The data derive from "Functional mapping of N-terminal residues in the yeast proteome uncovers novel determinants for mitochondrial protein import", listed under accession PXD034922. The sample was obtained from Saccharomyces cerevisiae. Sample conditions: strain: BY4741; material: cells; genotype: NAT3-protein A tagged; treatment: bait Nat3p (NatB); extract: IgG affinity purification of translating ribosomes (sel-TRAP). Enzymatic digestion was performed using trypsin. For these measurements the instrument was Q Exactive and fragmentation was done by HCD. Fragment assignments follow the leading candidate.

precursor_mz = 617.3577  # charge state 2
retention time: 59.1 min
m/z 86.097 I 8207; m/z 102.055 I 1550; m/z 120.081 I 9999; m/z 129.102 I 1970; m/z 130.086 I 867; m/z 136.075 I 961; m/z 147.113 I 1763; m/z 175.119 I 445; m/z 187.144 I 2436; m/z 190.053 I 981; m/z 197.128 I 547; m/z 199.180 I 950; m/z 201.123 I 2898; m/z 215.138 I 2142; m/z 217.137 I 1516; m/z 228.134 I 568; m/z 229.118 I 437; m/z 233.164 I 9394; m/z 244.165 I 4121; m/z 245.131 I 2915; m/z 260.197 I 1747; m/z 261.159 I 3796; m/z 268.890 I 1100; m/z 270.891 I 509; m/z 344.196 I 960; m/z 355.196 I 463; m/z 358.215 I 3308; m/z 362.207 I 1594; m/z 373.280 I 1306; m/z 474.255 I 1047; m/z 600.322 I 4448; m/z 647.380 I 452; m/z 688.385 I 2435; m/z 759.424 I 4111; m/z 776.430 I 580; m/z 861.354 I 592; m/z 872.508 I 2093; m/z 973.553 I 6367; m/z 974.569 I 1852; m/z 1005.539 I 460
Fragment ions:
86.097  immonium L/I
102.055  immonium E
120.081  immonium F
129.102  y(1)-H2O
130.086  y(1)-NH3
147.113  y(1)
187.144  internal LT-CO
197.128  internal LT-H2O
215.138  internal LT
233.164  a(2)
244.165  y(2)
261.159  b(2)
344.196  b(3)-H2O
355.196  y(3)-H2O
362.207  b(3)
474.255  y(4)
647.380  b(6)
688.385  y(6)
759.424  y(7)
872.508  y(8)
973.553  y(9)
Peptide call: FLTLATLTEPK (very high, 99%)
Chemical formula: C58H96N12O17
Calculated monoisotopic mass: 1232.7016 Da
Cleavages seen: 8 of 10
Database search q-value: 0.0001
From protein: Ubiquitin-like protein MDY2 (MDY2, Q12285)
Location: 16-26
Observed mass: 1232.701 Da
Stretches of unproven order: F1-L2, T8-E9